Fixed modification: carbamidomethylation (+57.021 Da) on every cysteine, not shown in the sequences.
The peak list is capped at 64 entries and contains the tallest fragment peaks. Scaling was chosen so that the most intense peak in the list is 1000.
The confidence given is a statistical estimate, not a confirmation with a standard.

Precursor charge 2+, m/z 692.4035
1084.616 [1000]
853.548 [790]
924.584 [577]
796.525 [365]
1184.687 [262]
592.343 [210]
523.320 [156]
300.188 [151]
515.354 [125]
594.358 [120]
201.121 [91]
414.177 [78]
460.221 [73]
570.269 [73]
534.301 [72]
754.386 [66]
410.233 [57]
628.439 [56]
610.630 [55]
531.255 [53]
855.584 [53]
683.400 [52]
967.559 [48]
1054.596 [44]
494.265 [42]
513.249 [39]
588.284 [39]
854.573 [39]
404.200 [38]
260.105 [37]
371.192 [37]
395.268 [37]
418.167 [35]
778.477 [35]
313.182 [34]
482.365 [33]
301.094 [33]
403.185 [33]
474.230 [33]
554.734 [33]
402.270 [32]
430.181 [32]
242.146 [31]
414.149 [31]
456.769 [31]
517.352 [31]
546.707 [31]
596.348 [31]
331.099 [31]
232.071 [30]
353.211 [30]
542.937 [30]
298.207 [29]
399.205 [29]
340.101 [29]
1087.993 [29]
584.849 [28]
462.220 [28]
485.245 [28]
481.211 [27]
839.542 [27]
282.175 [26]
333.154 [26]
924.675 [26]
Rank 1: SLVCAGPALLAIAK (almost certain, 99%)
Mods: only the fixed ones
Theoretical neutral mass: 1382.7956 Da
Share of listed intensity explained: 65%
Bond coverage: 8 of 13
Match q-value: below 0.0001
Protein match: 1-deoxy-D-xylulose 5-phosphate reductoisomerase (dxr, B8GWR7)
Position in protein: 130-143
Organism: Caulobacter vibrioides
Precursor neutral mass: 1382.792 Da
Cleavage: one end was not made by the enzyme
Peak labels: [(402.270, "y4"), (515.354, "y5"), (628.439, "y6"), (796.525, "y8"), (853.548, "y9"), (924.584, "y10"), (1084.616, "y11"), (592.343, "y12²⁺"), (201.121, "b2"), (300.188, "b3"), (460.221, "b4"), (531.255, "b5"), (588.284, "b6"), (534.301, "y11-NH3²⁺"), (513.249, "b5-H2O"), (570.269, "b6-H2O"), (683.400, "p-H2O²⁺"), (260.105, "internal-VC")]

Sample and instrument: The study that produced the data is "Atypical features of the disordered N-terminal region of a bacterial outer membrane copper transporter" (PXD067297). Organism(s): Caulobacter vibrioides NA1000. Conditions of this sample: strain: NA1000; medium: PYE. Enzyme used for proteolysis: trypsin. Measured on timsTOF Pro.